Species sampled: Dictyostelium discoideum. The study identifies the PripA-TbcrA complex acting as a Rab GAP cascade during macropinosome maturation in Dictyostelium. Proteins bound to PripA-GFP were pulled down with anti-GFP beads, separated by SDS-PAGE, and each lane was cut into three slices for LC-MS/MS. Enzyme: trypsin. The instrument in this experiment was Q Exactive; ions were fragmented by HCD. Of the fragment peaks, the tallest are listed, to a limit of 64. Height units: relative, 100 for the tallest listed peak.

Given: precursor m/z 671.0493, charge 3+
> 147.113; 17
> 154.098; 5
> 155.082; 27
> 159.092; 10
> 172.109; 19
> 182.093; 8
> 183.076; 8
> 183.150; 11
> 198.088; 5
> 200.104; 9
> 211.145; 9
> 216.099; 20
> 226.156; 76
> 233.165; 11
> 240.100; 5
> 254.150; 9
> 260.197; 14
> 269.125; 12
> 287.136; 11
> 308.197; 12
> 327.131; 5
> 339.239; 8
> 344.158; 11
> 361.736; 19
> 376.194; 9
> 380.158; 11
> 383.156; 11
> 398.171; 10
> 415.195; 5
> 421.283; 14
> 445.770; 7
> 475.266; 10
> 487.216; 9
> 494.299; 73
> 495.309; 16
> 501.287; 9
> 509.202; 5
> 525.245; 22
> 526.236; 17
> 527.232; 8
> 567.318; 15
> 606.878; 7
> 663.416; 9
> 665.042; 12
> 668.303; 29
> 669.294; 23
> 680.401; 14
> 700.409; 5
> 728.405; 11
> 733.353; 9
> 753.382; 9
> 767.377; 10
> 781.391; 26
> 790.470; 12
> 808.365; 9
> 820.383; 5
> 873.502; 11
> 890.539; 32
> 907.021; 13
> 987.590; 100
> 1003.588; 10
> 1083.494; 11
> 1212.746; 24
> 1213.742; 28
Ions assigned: 147.113 = y1 | 260.197 = y2 | 567.318 = y5 | 680.401 = y6 | 890.539 = y8 | 445.770 = y8++ | 987.590 = y9 | 494.299 = y9++ | 1212.746 = y11 | 606.878 = y11++ | 663.416 = y12++ | 200.104 = b2 | 287.136 = b3 | 415.195 = b4 | 182.093 = b2-H2O | 183.076 = b2-NH3 | 269.125 = b3-H2O | 398.171 = b4-NH3 | 525.245 = b5-H2O | 668.303 = b6-H2O | 781.391 = b7-H2O | 172.109 = a2 | 665.042 = precursor-H2O+++ | 183.150 = internal LP-CO | 198.088 = internal SQ-H2O | 211.145 = internal LP | 216.099 = internal SQ | 226.156 = internal PK | 308.197 = internal PPI | 339.239 = internal LPK | 344.158 = internal SQQ | 421.283 = internal PPIL | 487.216 = internal SQQE[+14.0157] | 1213.742 = y11 M+1
Proposed sequence: QASQQE[+14.0157]LPKPPILSGYLK
Assignment confidence: strong, 90%
Molecular formula: C92H151N23O27
Calculated mass: 2010.1150 Da
Intensity explained: 68%
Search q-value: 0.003
From protein: PH domain-containing protein DDB_G0275795 (DDB_G0275795, Q1ZXL0)
Protein positions: 115-132
Protein's organism: Dictyostelium discoideum
Precursor neutral mass: 2010.126 Da